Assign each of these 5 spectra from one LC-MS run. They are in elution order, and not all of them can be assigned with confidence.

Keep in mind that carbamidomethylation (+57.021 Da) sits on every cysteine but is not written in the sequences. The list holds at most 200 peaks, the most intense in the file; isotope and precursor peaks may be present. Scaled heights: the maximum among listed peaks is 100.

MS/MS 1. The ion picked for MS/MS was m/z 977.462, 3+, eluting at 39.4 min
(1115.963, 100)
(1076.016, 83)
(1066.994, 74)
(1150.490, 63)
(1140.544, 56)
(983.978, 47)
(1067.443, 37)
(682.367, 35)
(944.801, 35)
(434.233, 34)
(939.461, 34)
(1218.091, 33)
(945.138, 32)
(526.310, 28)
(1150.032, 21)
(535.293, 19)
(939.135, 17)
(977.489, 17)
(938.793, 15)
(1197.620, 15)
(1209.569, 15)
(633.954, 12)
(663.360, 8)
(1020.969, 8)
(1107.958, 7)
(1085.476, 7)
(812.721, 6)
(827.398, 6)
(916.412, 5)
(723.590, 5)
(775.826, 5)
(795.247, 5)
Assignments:
526.310 → y4
827.398 → y7
1197.620 → y10
663.360 → y11++
535.293 → b5
682.367 → b6
983.978 → y17-H3PO4++
1076.016 → y19-H3PO4++
1218.091 → y21-H3PO4++
944.801 → p-H3PO4+++
945.138 → p-H3PO4+++ isotope
Leading candidate: GNLLHFPSS(ph)QGEEEKEKLEGDHTIR, 70% / GNLLHFPS(ph)SQGEEEKEKLEGDHTIR, 20%
Species: Homo sapiens

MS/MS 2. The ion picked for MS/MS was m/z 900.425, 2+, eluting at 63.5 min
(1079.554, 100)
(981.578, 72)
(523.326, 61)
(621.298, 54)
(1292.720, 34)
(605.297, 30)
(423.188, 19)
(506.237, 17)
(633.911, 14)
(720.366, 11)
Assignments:
621.298 → y5
720.366 → y6
1079.554 → y9
506.237 → y4-H2O
523.326 → y5-H3PO4
981.578 → y9-H3PO4
Leading candidate: S(ph)PQQTVPYVVPLS(ph)PK, 45% / SPQQT(ph)VPYVVPLS(ph)PK, 10%

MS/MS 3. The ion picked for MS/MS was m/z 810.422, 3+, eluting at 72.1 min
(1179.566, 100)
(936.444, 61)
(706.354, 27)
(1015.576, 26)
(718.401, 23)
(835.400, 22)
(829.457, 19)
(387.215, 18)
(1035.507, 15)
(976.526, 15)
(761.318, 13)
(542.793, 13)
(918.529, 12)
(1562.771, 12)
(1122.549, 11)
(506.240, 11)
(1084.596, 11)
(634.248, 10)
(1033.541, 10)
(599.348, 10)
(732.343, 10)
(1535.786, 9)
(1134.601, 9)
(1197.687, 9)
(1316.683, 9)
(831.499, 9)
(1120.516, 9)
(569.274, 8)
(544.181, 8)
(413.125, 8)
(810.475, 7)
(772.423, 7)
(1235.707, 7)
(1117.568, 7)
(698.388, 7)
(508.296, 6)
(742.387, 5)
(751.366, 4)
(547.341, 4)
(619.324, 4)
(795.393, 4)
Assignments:
547.341 → y5
718.401 → y7
831.499 → y8
918.529 → y9
1015.576 → y10
508.296 → y10++
829.457 → b8
976.526 → b9
1033.541 → b10
1134.601 → b11
1084.596 → y11-H3PO4
542.793 → y11-H3PO4++
1197.687 → y12-H3PO4
599.348 → y12-H3PO4++
1117.568 → b11-NH3
1316.683 → b13-H3PO4
Leading candidate: KPAFNLSAFGTLS(ph)PSLGNSSILK, 90%
Species: Homo sapiens

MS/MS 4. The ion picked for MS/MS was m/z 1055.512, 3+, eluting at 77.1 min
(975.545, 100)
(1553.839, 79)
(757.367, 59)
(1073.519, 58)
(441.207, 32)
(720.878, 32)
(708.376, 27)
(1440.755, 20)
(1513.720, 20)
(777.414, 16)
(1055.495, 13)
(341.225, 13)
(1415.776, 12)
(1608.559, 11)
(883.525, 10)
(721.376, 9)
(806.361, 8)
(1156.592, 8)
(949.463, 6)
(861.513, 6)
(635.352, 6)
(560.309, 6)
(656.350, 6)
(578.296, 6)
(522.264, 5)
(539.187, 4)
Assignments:
1073.519 → y9
806.361 → y13++
522.264 → b5
635.352 → b6
861.513 → b8
656.350 → b12++
1440.755 → b13
720.878 → b13++
1553.839 → b14
777.414 → b14++
975.545 → y9-H3PO4
1513.720 → y13-H3PO4
757.367 → y13-H3PO4++
539.187 → PPYT(ph) internal
578.296 → PTHEL internal
721.376 → b13++ isotope
Leading candidate: VLGDHLLLDPTHELPPYT(ph)PPPMLS(ph)PVR, 80% / VLGDHLLLDPTHELPPY(ph)TPPPMLS(ph)PVR, 10%
Species: Homo sapiens

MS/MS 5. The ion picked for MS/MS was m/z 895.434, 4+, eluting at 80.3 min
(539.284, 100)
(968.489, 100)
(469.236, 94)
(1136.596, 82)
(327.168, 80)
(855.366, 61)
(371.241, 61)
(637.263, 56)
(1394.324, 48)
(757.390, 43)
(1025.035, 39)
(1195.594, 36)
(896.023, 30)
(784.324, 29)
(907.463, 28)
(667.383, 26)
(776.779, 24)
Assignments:
637.263 → y5
784.324 → y6
855.366 → y7
968.489 → b9
1136.596 → b11
539.284 → y5-H3PO4
757.390 → y7-H3PO4
Leading candidate: KILDPNTGEPAPVLSS(ph)PPPADVSTFLAFPS(ph)PEK, 25% / KILDPNTGEPAPVLSSPPPADVS(ph)TFLAFPS(ph)PEK, 15% / KILDPNTGEPAPVLSSPPPADVST(ph)FLAFPS(ph)PEK, 10% / KILDPNTGEPAPVLS(ph)SPPPADVSTFLAFPS(ph)PEK, 5%

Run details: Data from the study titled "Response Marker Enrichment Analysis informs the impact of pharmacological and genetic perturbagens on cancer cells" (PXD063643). The sample analysed here came from Homo sapiens. Recorded for this sample: strain: HL-60; material: acute myeloid leukaemia cell line cells; health: acute myeloid leukaemia; extract: phosphopeptide enrichment (TiO2). Proteins were digested with trypsin. Data acquired on Q Exactive.